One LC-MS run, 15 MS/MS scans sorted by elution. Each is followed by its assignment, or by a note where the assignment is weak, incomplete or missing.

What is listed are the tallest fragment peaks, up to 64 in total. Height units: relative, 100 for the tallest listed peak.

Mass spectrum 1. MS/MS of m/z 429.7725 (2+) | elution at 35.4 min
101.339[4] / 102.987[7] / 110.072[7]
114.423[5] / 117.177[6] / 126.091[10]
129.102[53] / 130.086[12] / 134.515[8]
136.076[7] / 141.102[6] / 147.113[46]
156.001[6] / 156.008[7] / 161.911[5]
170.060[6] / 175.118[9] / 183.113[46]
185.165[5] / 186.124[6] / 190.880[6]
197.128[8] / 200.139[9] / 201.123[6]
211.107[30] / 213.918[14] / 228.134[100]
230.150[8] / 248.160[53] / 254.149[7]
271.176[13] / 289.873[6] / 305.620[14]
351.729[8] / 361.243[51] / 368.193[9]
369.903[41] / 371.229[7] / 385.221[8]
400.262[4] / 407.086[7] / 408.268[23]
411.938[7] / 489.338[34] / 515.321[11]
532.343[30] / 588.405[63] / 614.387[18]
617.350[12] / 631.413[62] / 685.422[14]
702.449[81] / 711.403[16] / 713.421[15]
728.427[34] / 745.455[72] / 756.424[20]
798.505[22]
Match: LNVK[Carbamyl]LTK
Certainty: 0.90
Neutral mass: 857.530 Da
Peaks accounted for:
228.134: b_2
745.455: y_6
631.413: y_5
248.160: y_2
129.102: y_1-H2O
361.243: y_3
147.113: y_1
728.427: y_6-NH3
211.107: b_2-NH3
532.343: y_4
614.387: y_5-NH3
271.176: internal VK[Carbamyl]
130.086: y_1-NH3
515.321: y_4-NH3
200.139: a_2
385.221: internal NVK[Carbamyl]
230.150: y_2-H2O

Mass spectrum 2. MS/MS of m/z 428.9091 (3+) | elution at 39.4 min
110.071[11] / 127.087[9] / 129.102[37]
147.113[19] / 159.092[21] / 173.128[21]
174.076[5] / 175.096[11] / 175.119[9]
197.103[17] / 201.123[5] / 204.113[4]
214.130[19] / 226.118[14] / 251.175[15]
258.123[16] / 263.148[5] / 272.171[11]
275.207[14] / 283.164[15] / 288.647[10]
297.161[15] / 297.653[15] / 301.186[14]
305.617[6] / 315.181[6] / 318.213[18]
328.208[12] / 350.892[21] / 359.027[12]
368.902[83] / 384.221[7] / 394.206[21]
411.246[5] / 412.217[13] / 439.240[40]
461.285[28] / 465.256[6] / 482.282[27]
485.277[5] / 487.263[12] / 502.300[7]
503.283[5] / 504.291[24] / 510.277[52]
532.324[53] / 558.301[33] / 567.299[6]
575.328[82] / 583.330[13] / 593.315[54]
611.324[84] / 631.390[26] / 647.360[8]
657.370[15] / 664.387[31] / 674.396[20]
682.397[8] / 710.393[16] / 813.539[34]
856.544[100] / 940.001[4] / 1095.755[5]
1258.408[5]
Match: GRPQATVAWK[Carbamyl]K
Certainty: 0.90
Taxon: Mus musculus
Neutral mass: 1283.705 Da
Peaks accounted for:
611.324: b_6
575.328: y_4
593.315: b_6-H2O
510.277: b_5
439.240: b_4
129.102: y_1-H2O
558.301: y_4-NH3
482.282: a_5
504.291: y_3
159.092: Imm-W
173.128: internal TV-CO
674.396: y_5
147.113: y_1
214.130: b_2
318.213: y_2
197.103: b_2-NH3
710.393: b_7
258.123: internal AW
297.653: b_6-NH3^2+
297.161: b_6-H2O^2+
657.370: y_5-NH3
226.118: internal PQ
301.186: y_2-NH3
583.330: a_6
487.263: y_3-NH3
682.397: a_7
411.246: a_4
201.123: internal TV

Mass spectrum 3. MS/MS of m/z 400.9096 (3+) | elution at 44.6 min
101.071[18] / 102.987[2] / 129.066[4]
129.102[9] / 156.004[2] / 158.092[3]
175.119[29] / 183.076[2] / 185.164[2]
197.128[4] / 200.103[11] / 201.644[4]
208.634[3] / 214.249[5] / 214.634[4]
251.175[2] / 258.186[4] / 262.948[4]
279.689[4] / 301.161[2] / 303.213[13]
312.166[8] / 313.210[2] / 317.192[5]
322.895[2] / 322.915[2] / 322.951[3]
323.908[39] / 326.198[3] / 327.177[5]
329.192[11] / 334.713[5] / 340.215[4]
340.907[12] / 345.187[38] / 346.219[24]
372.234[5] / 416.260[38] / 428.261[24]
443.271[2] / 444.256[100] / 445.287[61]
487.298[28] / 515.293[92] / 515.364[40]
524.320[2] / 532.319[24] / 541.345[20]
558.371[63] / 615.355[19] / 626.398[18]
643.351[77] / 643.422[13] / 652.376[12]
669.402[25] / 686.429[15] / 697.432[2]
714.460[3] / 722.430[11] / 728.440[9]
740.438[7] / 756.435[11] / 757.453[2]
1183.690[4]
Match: RSTVAQLVK[Carbamyl]R
Certainty: 0.90
Taxon: Mus musculus
Neutral mass: 1199.707 Da
Peaks accounted for:
444.256: b_4
515.293: b_5
643.351: b_6
558.371: y_4
445.287: y_3
416.260: a_4
345.187: b_3
175.119: y_1
487.298: a_5
669.402: y_5-NH3
346.219: y_2
541.345: y_4-NH3
615.355: a_6
101.071: Imm-Q
686.429: y_5
200.103: internal AQ
329.192: y_2-NH3
756.435: b_7
728.440: a_7
740.438: y_6-NH3
327.177: b_3-H2O
317.192: a_3
279.689: y_4^2+
214.634: y_3-NH3^2+
158.092: y_1-NH3

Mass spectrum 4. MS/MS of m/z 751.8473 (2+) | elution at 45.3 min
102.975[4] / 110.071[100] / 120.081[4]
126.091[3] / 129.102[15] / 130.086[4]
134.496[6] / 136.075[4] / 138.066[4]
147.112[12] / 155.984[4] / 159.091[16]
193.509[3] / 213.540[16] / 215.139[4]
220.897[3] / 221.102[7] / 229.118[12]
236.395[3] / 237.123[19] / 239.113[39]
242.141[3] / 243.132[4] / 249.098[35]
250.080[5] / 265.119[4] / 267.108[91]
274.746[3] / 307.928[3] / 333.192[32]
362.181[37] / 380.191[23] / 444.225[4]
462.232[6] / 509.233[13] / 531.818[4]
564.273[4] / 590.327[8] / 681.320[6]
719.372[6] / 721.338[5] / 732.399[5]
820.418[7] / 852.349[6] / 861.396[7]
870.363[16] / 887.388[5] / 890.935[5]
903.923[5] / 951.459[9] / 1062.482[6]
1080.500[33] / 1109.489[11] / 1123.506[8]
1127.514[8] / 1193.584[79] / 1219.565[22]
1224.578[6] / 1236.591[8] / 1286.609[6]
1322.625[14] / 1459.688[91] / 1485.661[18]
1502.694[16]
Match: HEIEMTEK[Acetyl]EWK with an M+1 precursor
Certainty: 0.90
Taxon: Mus musculus
Neutral mass: 1501.680 Da (M+1 peak)
Peaks accounted for:
110.071: Imm-H
267.108: b_2
239.113: a_2
362.181: b_3-H2O
249.098: b_2-H2O
333.192: y_2
380.191: b_3
870.363: b_7
159.091: Imm-W
129.102: y_1-H2O
509.233: b_4
147.112: y_1
462.232: y_3
852.349: b_7-H2O
444.225: y_3-H2O
130.086: y_1-NH3
243.132: internal EI
215.139: internal EI-CO
126.091: Imm-K(ac)-NH3

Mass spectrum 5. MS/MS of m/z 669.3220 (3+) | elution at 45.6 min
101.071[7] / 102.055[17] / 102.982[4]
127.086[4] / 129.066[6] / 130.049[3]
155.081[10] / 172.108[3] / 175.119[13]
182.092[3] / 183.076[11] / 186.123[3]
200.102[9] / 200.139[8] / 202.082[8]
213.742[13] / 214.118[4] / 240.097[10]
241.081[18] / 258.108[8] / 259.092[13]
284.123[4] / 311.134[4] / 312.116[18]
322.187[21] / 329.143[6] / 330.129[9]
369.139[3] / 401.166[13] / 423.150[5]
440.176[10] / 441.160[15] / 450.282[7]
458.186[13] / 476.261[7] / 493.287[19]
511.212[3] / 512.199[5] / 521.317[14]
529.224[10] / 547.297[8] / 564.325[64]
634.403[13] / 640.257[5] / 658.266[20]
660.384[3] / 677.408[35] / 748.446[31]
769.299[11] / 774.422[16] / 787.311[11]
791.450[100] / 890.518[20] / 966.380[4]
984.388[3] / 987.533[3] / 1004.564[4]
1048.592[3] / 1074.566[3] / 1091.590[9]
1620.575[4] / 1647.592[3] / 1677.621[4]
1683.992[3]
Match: QAEEAEEQSNVNLAK[Carbamyl]FR
Certainty: 0.90
Neutral mass: 2004.944 Da
Peaks accounted for:
791.450: y_6
564.325: y_4
677.408: y_5
322.187: y_2
658.266: b_6
890.518: y_7
493.287: y_3
312.116: b_3-NH3
241.081: internal EE-H2O
102.055: Imm-E
774.422: y_6-NH3
441.160: b_4-NH3
401.166: internal AEEA
259.092: internal EE
458.186: b_4
175.119: y_1
769.299: b_7-H2O
787.311: b_7
183.076: b_2-NH3
529.224: b_5
440.176: b_4-H2O
240.097: internal EQ-H2O
200.102: b_2
330.129: internal AEE
1091.590: y_9
547.297: y_4-NH3
258.108: internal EQ
202.082: internal SN
101.071: a_1
476.261: y_3-NH3
329.143: b_3
512.199: b_5-NH3
640.257: b_6-H2O
311.134: b_3-H2O
1004.564: y_8
214.118: internal NV
186.123: internal NV-CO
172.108: a_2
987.533: y_8-NH3
511.212: b_5-H2O
182.092: b_2-H2O
660.384: y_5-NH3
984.388: b_9-H2O
1074.566: y_9-NH3

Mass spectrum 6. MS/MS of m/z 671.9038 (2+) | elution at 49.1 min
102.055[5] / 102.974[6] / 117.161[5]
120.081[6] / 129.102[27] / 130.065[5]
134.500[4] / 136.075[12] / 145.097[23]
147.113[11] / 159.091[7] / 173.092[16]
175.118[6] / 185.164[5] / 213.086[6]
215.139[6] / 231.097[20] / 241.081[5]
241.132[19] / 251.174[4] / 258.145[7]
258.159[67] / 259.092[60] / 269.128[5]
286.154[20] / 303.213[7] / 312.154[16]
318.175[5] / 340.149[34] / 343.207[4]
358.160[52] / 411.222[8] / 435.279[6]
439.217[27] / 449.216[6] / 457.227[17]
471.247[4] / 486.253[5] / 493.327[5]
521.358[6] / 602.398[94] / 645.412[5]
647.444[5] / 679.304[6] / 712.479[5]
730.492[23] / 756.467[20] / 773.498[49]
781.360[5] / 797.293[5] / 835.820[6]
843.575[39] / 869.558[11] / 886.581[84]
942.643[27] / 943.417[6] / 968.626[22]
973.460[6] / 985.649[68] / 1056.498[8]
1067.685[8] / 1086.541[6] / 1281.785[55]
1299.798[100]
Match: EEVVLK[Carbamyl]SVLRK
Certainty: 0.90
Taxon: Mus musculus
Neutral mass: 1341.793 Da
Peaks accounted for:
602.398: y_5
886.581: y_7
985.649: y_8
259.092: b_2
358.160: b_3
773.498: y_6
340.149: b_3-H2O
439.217: b_4-H2O
129.102: y_1-H2O
968.626: y_8-NH3
756.467: y_6-NH3
231.097: a_2
457.227: b_4
147.113: y_1
869.558: y_7-NH3
1067.685: y_9-NH3
303.213: y_2
435.279: y_7-NH3^2+
241.081: b_2-H2O
493.327: y_8^2+
102.055: a_1

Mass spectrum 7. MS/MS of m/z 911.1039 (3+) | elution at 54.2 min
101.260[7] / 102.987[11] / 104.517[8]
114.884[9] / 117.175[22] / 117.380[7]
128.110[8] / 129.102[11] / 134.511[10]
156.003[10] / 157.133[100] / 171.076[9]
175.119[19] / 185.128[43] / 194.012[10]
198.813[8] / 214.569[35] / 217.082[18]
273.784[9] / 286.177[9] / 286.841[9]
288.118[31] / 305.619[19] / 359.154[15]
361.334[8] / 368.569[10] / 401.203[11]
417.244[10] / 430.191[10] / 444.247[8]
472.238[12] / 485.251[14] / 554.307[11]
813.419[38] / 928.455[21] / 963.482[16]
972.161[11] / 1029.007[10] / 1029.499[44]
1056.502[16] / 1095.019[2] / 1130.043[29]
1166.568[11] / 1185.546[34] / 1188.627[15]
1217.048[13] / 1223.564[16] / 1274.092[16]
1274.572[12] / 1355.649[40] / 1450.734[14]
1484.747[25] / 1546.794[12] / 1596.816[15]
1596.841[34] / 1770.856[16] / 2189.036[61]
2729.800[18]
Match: AITDAAMMAEELK[Carbamyl]KEQDTSAHLER
Certainty: 0.50
Runners-up: AITDAAMMAEELKK[Carbamyl]EQDTSAHLER (prob. 0.40)
The fragments leave the site open.
Neutral mass: 2730.290 Da
Peaks accounted for (top candidate):
157.133: a_2
2189.036: y_18
1029.499: y_17^2+
185.128: b_2
813.419: y_7
1185.546: y_10
288.118: internal TDA
1484.747: y_12
928.455: y_8
175.119: y_1
217.082: internal TD
1056.502: y_9
1223.564: y_21^2+
1274.092: y_22^2+
359.154: internal TDAA
472.238: b_5
554.307: y_4
401.203: b_4
417.244: y_3
286.177: b_3
444.247: a_5
1095.019: y_18^2+

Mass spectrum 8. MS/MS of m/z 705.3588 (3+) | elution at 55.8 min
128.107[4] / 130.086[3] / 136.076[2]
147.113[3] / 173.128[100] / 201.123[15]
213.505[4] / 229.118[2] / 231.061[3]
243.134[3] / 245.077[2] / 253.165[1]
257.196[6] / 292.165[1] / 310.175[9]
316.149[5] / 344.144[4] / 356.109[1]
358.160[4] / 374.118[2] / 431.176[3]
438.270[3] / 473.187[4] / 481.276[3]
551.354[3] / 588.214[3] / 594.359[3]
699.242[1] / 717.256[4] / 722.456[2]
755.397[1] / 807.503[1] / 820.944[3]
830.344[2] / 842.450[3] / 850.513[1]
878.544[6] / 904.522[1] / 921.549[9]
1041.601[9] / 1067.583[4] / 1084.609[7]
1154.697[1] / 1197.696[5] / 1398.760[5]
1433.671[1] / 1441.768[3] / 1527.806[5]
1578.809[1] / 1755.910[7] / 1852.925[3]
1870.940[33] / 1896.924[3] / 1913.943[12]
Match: SIDDLEDELYAQK[Carbamyl]LKYK
Certainty: 0.55
Runners-up: SIDDLEDELYAQKLK[Carbamyl]YK (prob. 0.35)
The fragments leave the site open.
Taxon: Mus musculus
Neutral mass: 2113.055 Da
Peaks accounted for (top candidate):
173.128: a_2
201.123: b_2
1913.943: y_15
310.175: y_2
921.549: y_7
1084.609: y_8
316.149: b_3
1197.696: y_9
1067.583: y_8-NH3
473.187: internal DDLE
344.144: internal IDD
358.160: internal DLE
431.176: b_4
147.113: y_1
231.061: internal DD
438.270: y_3
1441.768: y_11
130.086: y_1-NH3
1896.924: y_15-NH3
243.134: internal LE
842.450: y_13^2+
551.354: y_4
229.118: internal ID
374.118: internal EDE
136.076: Imm-Y
245.077: internal ED
722.456: y_5
850.513: y_6
904.522: y_7-NH3
292.165: y_2-H2O
356.109: internal EDE-H2O

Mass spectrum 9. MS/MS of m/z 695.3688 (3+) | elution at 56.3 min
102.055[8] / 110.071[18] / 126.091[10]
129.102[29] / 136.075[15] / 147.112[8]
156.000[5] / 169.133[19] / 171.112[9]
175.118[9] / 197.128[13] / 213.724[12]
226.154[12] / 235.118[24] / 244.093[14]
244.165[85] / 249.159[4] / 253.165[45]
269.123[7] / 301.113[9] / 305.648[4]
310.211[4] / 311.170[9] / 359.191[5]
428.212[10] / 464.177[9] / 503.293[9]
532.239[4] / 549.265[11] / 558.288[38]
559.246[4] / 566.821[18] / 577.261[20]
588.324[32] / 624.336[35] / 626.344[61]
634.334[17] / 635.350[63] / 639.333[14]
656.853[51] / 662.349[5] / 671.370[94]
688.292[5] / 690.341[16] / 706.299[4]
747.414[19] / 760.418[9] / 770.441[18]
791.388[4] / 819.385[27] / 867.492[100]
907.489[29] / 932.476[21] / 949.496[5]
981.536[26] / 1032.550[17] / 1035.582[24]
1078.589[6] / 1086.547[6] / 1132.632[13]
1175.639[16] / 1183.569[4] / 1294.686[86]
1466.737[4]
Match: IGGGEYIELK[Acetyl]NPVIAQDPK with an M+1 precursor
Certainty: 0.98
Taxon: Mus musculus
Neutral mass: 2083.085 Da (M+1 peak)
Peaks accounted for:
867.492: y_8
671.370: y_6
244.165: y_2
558.288: y_5
624.336: internal PVIAQD
129.102: y_1-H2O
819.385: b_8
981.536: y_9
932.476: b_9
577.261: b_6
770.441: y_7
690.341: b_7
136.075: Imm-Y
244.093: internal GGE
226.154: y_2-H2O
549.265: a_6
428.212: internal IAQD
126.091: Imm-K(ac)-NH3
301.113: internal GGGE
311.170: internal NPV
171.112: b_2
147.112: y_1
102.055: Imm-E
662.349: a_7
359.191: y_3
310.211: internal PVI
559.246: b_6-H2O
791.388: a_8

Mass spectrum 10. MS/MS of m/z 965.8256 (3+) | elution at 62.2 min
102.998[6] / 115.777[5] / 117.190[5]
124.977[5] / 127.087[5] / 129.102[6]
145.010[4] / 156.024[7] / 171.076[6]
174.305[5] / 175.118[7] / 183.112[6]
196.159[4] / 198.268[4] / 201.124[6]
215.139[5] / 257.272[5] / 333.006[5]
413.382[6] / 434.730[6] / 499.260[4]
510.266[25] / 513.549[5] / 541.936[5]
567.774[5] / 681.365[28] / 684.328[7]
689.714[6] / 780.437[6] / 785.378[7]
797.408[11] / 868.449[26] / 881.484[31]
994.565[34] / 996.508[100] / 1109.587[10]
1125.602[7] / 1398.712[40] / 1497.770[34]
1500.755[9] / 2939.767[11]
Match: DIRPSDIAQITSTPTSSMLTVK[Carbamyl]YATR
Certainty: 0.90
Taxon: Mus musculus
Neutral mass: 2894.455 Da
Peaks accounted for:
996.508: b_9
1398.712: b_13
1497.770: y_13
994.565: y_8
881.484: y_7
681.365: y_5
868.449: b_8
510.266: y_4
797.408: b_7
1109.587: b_10
175.118: y_1
684.328: b_6
1125.602: y_9
434.730: b_8^2+
780.437: y_6
201.124: a_2
215.139: internal IT

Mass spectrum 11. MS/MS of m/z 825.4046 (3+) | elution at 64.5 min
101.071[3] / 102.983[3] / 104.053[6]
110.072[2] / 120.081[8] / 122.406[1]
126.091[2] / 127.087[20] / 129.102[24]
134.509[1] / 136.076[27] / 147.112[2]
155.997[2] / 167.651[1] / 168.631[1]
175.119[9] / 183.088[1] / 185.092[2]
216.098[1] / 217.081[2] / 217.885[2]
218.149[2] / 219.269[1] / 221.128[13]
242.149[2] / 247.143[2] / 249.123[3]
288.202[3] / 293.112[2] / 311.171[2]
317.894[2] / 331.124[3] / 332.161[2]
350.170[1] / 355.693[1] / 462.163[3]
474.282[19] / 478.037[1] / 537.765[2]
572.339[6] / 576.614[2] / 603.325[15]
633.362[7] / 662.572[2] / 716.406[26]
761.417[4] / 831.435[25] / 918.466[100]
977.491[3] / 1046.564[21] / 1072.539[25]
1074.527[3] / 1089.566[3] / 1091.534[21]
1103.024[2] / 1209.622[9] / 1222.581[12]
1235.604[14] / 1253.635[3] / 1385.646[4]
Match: KVYELQSENMYK[Acetyl]SDLEWLR with an M+1 precursor
Certainty: 0.99
Taxon: Mus musculus
Neutral mass: 2473.192 Da (M+1 peak)
Peaks accounted for:
918.466: y_7
136.076: Imm-Y
716.406: y_5
831.435: y_6
1091.534: b_9
474.282: y_3
603.325: y_4
1222.581: b_10
175.119: y_1
633.362: b_5
104.053: Imm-M
1385.646: b_11
761.417: b_6
977.491: b_8
288.202: y_2
462.163: internal SENM
101.071: Imm-Q
331.124: internal SEN
293.112: internal YE
217.081: internal SE
126.091: Imm-K(ac)-NH3
242.149: internal LQ
216.098: internal QS

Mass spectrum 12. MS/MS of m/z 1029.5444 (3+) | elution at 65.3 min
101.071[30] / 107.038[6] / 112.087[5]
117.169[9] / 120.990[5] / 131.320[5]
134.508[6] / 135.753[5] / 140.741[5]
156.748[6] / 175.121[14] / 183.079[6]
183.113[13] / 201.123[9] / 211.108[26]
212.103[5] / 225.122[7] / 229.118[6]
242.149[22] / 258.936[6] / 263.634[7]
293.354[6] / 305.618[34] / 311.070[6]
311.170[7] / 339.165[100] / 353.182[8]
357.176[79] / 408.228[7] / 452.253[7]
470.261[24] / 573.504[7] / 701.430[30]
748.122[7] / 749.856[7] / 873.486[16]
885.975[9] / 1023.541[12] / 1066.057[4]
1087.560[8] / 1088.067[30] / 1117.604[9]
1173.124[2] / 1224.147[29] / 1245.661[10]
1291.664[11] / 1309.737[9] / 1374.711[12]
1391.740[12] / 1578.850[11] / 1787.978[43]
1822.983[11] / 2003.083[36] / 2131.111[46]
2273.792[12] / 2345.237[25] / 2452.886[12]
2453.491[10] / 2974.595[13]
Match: EVQLQTTIEGAEPISVAWFK[Carbamyl]DKGEIVR
Certainty: 0.35
Neutral mass: 3085.611 Da
Peaks accounted for:
339.165: b_3-H2O
357.176: b_3
1787.978: y_15
101.071: Imm-Q
701.430: y_6
211.108: b_2-H2O
470.261: b_4
242.149: internal QL
175.121: y_1
1391.740: y_11
1374.711: y_11-NH3
1023.541: precursor-H2O^3+
1117.604: y_9-NH3
885.975: y_15-NH3^2+
201.123: a_2
1087.560: y_19^2+
452.253: b_4-H2O
229.118: b_2
112.087: Imm-R-NH3

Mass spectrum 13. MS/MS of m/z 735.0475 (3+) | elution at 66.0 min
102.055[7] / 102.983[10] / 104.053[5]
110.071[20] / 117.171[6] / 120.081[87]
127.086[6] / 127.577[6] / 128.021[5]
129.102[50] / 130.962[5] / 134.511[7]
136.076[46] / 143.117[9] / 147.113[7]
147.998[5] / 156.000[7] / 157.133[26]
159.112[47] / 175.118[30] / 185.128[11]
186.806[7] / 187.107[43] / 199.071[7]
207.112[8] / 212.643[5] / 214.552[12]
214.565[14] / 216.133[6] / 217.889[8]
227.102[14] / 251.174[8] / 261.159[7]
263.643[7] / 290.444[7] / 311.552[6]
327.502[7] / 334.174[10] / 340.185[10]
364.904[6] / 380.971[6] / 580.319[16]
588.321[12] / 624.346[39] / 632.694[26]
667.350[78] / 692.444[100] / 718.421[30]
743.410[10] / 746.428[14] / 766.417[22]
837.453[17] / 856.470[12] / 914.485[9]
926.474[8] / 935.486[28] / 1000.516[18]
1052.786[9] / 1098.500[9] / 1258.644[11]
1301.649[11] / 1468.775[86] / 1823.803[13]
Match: SVFPELTKTEAYAVSSFK[Carbamyl]R
Certainty: 0.90
Taxon: Mus musculus
Neutral mass: 2202.121 Da
Peaks accounted for:
120.081: Imm-F
667.350: y_5
159.112: a_2
136.076: Imm-Y
187.107: b_2
175.118: y_1
935.486: y_16^2+
766.417: y_6
1000.516: y_8
837.453: y_7
580.319: y_4
1301.649: y_11
340.185: internal PEL
334.174: b_3
926.474: y_16-H2O^2+
102.055: Imm-E

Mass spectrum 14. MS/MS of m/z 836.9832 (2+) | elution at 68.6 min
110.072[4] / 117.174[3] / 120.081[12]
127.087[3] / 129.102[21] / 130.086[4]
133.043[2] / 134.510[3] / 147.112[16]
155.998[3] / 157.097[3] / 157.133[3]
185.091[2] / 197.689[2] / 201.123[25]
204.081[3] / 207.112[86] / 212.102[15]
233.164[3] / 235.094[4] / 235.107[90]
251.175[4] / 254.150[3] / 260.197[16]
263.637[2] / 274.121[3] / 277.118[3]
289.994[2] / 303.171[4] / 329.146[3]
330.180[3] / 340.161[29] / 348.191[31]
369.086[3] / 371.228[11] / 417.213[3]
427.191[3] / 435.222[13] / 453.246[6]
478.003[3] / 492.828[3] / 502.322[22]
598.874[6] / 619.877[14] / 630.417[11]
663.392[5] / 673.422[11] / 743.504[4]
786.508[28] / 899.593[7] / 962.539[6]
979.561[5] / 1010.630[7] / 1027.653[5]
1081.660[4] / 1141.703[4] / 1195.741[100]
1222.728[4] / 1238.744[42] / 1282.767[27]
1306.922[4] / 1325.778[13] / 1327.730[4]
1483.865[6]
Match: SFLSPNQILK[Carbamyl]LEIK
Certainty: 0.90
Taxon: Mus musculus
Neutral mass: 1671.952 Da
Peaks accounted for:
235.107: b_2
207.112: a_2
1238.744: y_10
348.191: b_3
340.161: internal PNQ
786.508: y_6
201.123: internal LS
502.322: y_4
129.102: y_1-H2O
260.197: y_2
147.112: y_1
212.102: internal PN
619.877: y_10^2+
1325.778: y_11
435.222: b_4
120.081: Imm-F
673.422: y_5
371.228: y_3-H2O
1010.630: y_8-NH3
899.593: y_7
453.246: internal PNQI
1027.653: y_8
663.392: y_11^2+
1141.703: y_9
130.086: y_1-NH3
417.213: b_4-H2O
330.180: b_3-H2O
427.191: internal SPNQ
157.097: internal SP-CO
185.091: internal SP

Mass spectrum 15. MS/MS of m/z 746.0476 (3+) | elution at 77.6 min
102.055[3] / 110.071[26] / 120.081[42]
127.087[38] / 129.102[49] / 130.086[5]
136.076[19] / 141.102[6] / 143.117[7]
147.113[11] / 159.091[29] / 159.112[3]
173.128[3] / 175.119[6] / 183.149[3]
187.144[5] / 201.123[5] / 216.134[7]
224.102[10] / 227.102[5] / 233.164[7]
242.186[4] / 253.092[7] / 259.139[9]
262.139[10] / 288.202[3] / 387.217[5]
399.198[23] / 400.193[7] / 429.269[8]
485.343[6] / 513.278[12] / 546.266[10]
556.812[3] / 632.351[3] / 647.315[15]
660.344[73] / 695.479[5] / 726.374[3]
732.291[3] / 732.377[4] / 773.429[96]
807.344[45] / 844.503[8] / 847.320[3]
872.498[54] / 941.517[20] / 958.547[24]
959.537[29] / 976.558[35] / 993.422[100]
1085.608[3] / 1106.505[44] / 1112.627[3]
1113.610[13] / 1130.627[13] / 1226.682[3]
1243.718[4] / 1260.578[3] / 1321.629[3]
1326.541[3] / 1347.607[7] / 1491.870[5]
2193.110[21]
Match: RQDLFIVSK[Acetyl]LWC[Carbamidomethyl]TFHDK with an M+1 precursor
Certainty: 0.99
Taxon: Mus musculus
Neutral mass: 2235.121 Da (M+1 peak)
Peaks accounted for:
993.422: y_7
773.429: b_6
660.344: b_5
872.498: b_7
129.102: y_1-H2O
807.344: y_6
1106.505: y_8
120.081: Imm-F
959.537: b_8
159.091: Imm-W
110.071: Imm-H
399.198: y_3
941.517: b_8-H2O
647.315: y_5
513.278: b_4
147.113: y_1
546.266: y_4
262.139: y_2
844.503: a_7
253.092: internal HD
143.117: Imm-K(ac)
400.193: b_3
387.217: b_6^2+
130.086: y_1-NH3
556.812: b_9-NH3^2+
632.351: a_5

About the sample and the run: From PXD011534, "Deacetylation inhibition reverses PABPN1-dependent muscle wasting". Sampled organism(s): Mus musculus. Recorded for this sample: genotype: PABPN1 knockdown (shRNA); extract: acetyl-lysine peptide enrichment. The proteins underwent trypsin digestion. Data were collected on Q Exactive.